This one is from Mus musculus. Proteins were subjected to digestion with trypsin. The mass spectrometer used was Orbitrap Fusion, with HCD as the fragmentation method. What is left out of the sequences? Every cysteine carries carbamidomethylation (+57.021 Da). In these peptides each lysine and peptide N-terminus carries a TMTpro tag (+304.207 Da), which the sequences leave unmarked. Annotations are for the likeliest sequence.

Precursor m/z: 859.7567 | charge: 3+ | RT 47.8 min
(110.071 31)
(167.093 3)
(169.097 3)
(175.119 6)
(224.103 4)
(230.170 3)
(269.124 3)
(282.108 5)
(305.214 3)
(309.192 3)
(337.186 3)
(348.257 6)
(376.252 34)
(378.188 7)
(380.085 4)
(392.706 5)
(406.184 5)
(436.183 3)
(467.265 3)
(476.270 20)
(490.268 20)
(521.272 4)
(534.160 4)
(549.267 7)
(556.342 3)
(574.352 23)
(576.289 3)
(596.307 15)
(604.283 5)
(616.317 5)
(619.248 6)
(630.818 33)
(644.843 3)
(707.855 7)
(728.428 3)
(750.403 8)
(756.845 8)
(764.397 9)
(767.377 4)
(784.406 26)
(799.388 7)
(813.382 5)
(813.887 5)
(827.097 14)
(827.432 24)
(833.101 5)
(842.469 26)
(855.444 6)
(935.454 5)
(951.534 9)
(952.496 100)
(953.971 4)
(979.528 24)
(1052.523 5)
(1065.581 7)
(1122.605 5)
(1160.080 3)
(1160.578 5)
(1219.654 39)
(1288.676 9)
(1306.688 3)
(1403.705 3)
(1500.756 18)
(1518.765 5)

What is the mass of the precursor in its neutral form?
The neutral mass is 2576.248 Da, from (m/z − 1.00728) × 3.

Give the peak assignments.
175.119 -> y1 +R, 616.317 -> y5, 784.406 -> y7 +PA, 392.706 -> y7++, 855.444 -> y8 +A, 952.496 -> y9 +P, 1065.581 -> y10 +L, 1122.605 -> y11 +G, 1219.654 -> y12 +P, 376.252 -> b1 +A, 574.352 -> b3 +PT, 728.428 -> b5 +PG, 842.469 -> b7 +GG, 979.528 -> b8 +H, 490.268 -> b8++, 596.307 -> b10++ +PD, 756.845 -> b13++ +S(+79.97)PG, 813.382 -> b14++ +L, 767.377 -> y7-NH3, 1288.676 -> y13-H3PO4, 644.843 -> y13-H3PO4++, 1403.705 -> y14-H3PO4, 1500.756 -> y15-H3PO4, 1052.523 -> y22-H3PO4++, 556.342 -> b3-H2O, 630.818 -> b11-H3PO4++, 707.855 -> b13-H3PO4++, 764.397 -> b14-H3PO4++, 348.257 -> a1, 951.534 -> a8, 827.097 -> prec-H3PO4+++, 169.097 -> internal PA, 269.124 -> internal PGGG, 337.186 -> internal PAPA, 380.085 -> internal PDS(+79.97), 406.184 -> internal PGGGH, 534.160 -> internal PDS(+79.97)PG, 110.071 -> immonium H, 305.214 -> cleaved tag, 813.887 -> b14++ M+1, 827.432 -> prec-H3PO4+++ M+1

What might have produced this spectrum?
APTPGGGHPDS(+79.97)PGLPAPAGQQQR, probability 99%

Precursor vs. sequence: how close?
m/z (calc) = 859.7559; error = +1.0 ppm.